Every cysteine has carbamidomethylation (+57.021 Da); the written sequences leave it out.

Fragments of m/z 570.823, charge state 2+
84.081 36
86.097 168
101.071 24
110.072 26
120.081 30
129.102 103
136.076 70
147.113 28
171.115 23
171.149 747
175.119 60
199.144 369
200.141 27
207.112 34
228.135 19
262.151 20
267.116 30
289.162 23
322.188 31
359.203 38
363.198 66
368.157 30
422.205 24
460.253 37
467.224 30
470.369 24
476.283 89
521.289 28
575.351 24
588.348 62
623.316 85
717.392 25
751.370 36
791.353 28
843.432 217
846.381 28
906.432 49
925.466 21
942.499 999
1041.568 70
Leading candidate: VVVD(-18.01)GNVITSR
How sure: 0.85
Alternative assignments: none found
Modifications: dehydration on D4
Monoisotopic mass: 1139.6299 Da
Cleavages seen: 8 of 10
Measured neutral mass: 1139.631 Da
Order taken from the database: D4-N6
Fragment matches: 175.119 (y(1)), 262.151 (y(2)), 363.198 (y(3)), 476.283 (y(4)), 575.351 (y(5)), 843.432 (y(8)), 942.499 (y(9)), 1041.568 (y(10)), 521.289 (y(10)²⁺), 199.144 (b(2)), 925.466 (y(9)-NH3), 171.149 (a(2)), 368.157 (internal-VD(-18.01)GN), 86.097 (Imm-L/I)

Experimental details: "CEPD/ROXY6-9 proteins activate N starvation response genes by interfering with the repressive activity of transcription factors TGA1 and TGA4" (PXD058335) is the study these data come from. Sample origin: Arabidopsis thaliana. Proximity labeling (TurboID) was used to identify proteins near the glutaredoxin-like protein ROXY9/CEPD in Arabidopsis roots, to understand how CEPDs activate nitrogen starvation response genes through TGA1/TGA4 transcription factors. Roots from UBQ10:HA2-TurboID-ROXY9 lines (cepd quadruple mutant background) and a UBQ10:HA2-TurboID control line, grown under full-nutrition or full-to-low nitrogen transfer regimes, were biotin-labeled in 4 independent experiments. The sample: strain: Col-0; material: root; treatment: biotin 150 µM, 1 h; extract: streptavidin pull-down of biotinylated proteins. The protease used was trypsin. MS/MS acquired on Q Exactive HF. Note that fragments of known charge are reported as if singly charged.